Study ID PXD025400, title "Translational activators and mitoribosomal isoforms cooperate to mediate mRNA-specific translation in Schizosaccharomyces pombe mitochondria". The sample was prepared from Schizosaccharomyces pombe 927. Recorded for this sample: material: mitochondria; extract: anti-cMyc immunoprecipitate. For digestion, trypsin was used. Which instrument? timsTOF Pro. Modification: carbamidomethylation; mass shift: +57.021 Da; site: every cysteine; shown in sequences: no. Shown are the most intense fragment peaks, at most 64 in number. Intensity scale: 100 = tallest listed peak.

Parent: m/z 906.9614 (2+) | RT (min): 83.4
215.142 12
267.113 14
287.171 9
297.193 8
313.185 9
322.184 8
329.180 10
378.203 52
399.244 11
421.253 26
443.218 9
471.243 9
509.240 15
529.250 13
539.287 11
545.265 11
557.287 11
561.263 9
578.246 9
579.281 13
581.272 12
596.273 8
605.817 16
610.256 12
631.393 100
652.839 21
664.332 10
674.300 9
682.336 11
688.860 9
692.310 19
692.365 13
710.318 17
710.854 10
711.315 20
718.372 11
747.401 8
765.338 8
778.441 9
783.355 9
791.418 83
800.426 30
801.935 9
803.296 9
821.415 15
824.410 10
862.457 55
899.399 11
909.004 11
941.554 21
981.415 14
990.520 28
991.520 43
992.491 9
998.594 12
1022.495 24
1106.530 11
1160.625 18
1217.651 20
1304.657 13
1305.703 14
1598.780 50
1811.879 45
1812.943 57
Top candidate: TLYMSGGIQACPIVFR
Match confidence: 0.99
Next best: none
Mods: only the fixed ones | Precursor mass error: +1.1 ppm | Bond coverage: 12 of 15 | Protein match: Pyruvate dehydrogenase E1 component subunit beta, mitochondrial (pdb1, Q09171) | Position in protein: 135-150 | Organism: Schizosaccharomyces pombe | Neutral mass: 1811.908 Da
Peak labels: 215.142 -> b2; 313.185 -> int. IQA; 322.184 -> y2; 378.203 -> b3; 421.253 -> y3; 509.240 -> b4; 596.273 -> b5; 631.393 -> y5; 652.839 -> y12^2+; 692.310 -> b7-18; 710.318 -> b7; 718.372 -> y13^2+; 791.418 -> y6; 862.457 -> y7; 990.520 -> y8; 1022.495 -> b10; 1160.625 -> y10; 1217.651 -> y11; 1304.657 -> y12; 1598.780 -> y14